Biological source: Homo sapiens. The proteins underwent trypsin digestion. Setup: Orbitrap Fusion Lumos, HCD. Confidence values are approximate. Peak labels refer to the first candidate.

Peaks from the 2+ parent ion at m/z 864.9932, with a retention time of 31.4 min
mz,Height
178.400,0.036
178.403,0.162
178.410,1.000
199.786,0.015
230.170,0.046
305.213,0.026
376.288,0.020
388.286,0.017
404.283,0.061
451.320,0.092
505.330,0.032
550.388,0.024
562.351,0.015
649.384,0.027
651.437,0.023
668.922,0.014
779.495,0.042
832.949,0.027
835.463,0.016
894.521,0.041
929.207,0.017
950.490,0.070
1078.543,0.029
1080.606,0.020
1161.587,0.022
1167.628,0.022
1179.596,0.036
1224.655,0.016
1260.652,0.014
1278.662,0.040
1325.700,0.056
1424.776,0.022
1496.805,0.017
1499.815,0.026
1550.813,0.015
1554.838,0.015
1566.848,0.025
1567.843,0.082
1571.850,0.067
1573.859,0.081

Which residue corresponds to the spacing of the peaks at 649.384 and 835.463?
For a gap of 186.079, the match is tryptophan (W), with residue mass 186.079.

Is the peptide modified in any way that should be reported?
Yes. Present: a TMTpro tag on the N-terminus and a TMTpro tag on K10.

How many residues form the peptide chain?
It contains 10 residues.

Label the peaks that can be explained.
y_1 +K[TMTpro] = 451.320; y_2 +V = 550.388; y_3 +T = 651.437; y_4 +Q = 779.495; y_5 +D = 894.521; y_6 +W = 1080.606; y_7 +S = 1167.628; y_8 +G = 1224.655; y_9 +T = 1325.700; b_1 +[TMTpro]-V = 404.283; b_2 +T = 505.330; b_3 +G = 562.351; b_4 +S = 649.384; b_5 +W = 835.463; b_6 +D = 950.490; b_7 +Q = 1078.543; b_8 +T = 1179.596; b_9 +V = 1278.662; b_8-H2O = 1161.587; b_9-H2O = 1260.652; a_1 = 376.288; intact tag = 305.213

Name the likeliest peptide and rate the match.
{"[TMTpro]-VTGSWDQTVK[TMTpro]": "confident"}

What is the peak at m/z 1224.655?
That's y_8 at m/z 1224.655, in other words the last 8 residues (GSWDQTVK), charge 1+.